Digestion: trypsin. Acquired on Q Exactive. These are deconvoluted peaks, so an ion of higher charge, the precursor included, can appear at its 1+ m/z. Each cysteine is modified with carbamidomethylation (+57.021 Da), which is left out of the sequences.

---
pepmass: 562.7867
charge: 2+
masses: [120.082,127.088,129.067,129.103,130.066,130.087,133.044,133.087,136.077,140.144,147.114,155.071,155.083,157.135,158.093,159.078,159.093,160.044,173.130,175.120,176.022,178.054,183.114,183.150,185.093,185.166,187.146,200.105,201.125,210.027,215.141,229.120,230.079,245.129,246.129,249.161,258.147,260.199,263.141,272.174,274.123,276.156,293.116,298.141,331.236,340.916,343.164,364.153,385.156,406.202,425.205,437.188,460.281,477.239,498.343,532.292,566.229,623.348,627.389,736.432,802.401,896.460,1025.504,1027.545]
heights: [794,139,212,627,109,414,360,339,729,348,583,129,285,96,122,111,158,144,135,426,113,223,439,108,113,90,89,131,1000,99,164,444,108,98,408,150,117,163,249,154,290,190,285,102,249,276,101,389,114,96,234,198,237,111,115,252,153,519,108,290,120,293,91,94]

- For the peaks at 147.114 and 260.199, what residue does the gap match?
  The peaks are 113.085 apart, matching leucine or isoleucine (L/I) with residue mass 113.084.

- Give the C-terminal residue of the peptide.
  K (lysine).

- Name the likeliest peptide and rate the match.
  VECLYEALK
Reliability: very high, 99%

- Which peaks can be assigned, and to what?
  147.11 y1; 260.20 y2; 331.24 y3; 460.28 y4; 623.35 y5; 736.43 y6; 896.46 y7; 1025.50 y8; 229.12 b2; 129.10 y1-H2O; 130.09 y1-NH3; 201.13 a2; 364.15 int(YEA); 406.20 int(LYE); 437.19 int(CLY); 477.24 int(LYEA); 566.23 int(ECLY); 133.04 immonium C(cam); 136.08 immonium Y